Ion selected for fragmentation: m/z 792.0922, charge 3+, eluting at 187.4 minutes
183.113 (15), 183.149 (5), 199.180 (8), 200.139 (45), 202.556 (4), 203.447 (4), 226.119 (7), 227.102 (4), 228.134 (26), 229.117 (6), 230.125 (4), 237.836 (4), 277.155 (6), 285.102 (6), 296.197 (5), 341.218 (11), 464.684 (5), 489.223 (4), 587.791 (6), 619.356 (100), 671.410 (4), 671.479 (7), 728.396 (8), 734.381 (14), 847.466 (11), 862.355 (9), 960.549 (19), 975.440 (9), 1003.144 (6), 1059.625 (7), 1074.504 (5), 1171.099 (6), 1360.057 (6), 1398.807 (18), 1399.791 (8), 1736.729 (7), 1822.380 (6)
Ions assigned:
y5+	619.356
y6+ +D	734.381
y7+ +I	847.466
y8+ +L	960.549
y9+ +V	1059.625
y12+ +PEL	1398.807
b2+ +NL	228.134
b3+ +I	341.218
a2+	200.139
internal PE	227.102
internal ID	229.117
internal YL	277.155
internal HM(+15.99)	285.102
internal GFFH	489.223
Candidate: NLIGFFHM(+15.99)PELVLIDPAYLR
Probability: 90%
PTMs: oxidation on M8 | Precursor error: -0.3 ppm | Matched intensity: 65% | Protein match: 3-dehydroquinate synthase (aroB, Q8KCK9) | Protein positions: 146-165 | Taxon: Chlorobaculum tepidum | Measured neutral mass: 2373.255 Da | Residues the ladder does not order: N1-L2, G4-M8, P9-L11, P16-R20

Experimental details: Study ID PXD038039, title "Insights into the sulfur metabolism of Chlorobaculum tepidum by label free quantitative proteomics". Sample: Chlorobaculum tepidum TLS. Recorded for this sample: material: whole cell lysate; time: 40 hours post incubation. Proteolysis: trypsin. Fragmented using HCD.